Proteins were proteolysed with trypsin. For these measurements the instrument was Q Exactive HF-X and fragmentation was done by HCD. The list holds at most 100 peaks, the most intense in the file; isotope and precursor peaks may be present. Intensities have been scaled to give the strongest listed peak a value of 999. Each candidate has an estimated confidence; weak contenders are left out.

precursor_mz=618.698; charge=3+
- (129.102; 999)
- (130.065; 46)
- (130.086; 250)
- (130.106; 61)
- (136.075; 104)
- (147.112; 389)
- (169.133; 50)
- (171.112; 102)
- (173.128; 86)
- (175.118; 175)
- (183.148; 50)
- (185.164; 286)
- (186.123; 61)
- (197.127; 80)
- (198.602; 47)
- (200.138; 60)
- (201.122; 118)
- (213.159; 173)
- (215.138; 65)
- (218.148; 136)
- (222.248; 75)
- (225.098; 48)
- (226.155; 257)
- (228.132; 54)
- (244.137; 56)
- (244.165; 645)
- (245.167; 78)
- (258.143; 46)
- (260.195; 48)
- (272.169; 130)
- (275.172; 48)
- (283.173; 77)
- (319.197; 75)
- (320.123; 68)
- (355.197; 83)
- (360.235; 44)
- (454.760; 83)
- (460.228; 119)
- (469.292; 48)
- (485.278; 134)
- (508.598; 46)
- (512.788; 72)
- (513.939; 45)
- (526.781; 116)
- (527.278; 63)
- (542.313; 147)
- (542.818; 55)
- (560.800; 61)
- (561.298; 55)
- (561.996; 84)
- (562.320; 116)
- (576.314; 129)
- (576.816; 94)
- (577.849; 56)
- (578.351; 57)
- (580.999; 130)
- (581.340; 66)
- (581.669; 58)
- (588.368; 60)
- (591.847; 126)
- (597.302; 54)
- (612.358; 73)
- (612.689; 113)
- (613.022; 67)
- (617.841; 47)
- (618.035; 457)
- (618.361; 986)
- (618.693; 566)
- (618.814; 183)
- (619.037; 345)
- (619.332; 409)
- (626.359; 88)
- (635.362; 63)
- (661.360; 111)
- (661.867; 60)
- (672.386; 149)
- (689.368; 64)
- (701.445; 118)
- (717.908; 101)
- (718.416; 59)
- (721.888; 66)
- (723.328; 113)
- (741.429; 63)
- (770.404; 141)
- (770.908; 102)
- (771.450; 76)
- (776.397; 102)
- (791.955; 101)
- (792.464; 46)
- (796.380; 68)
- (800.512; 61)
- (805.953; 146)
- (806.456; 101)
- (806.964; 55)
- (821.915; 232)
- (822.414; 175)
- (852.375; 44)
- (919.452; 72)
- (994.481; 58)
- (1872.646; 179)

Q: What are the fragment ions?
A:
| m/z | ion |
|---|---|
| 147.112 | y1 +K |
| 244.165 | y2 +P |
| 672.386 | y6 |
| 771.450 | y7 +V |
| 454.760 | y8²⁺ +H |
| 560.800 | y10²⁺ +PD |
| 561.996 | y15³⁺ |
| 580.999 | y16³⁺ +G |
| 171.112 | b2 +IG |
| 542.313 | b10²⁺ |
| 591.847 | b11²⁺ +V |
| 635.362 | b12²⁺ +S |
| 741.429 | b14²⁺ +IV |
| 805.953 | b15²⁺ +E |
| 129.102 | y1-H2O |
| 130.086 | y1-NH3 |
| 226.155 | y2-H2O |
| 355.197 | y3-H2O |
| 228.132 | y4-NH3²⁺ |
| 626.359 | b12-H2O²⁺ |
| 612.689 | prec-H2O³⁺ |
| 618.693 | prec³⁺ |
| 283.173 | GPK internal |
| 130.106 | y1-H2O isotope |
| 245.167 | y2 isotope |
| 542.818 | b10²⁺ isotope |
| 561.298 | y10²⁺ isotope |
| 613.022 | prec-H2O³⁺ isotope |
| 806.456 | b15²⁺ isotope |
| 806.964 | b15²⁺ 2nd isotope |

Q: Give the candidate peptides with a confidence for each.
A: IGPKKPLPDHVSIVEPK
Match confidence: 0.99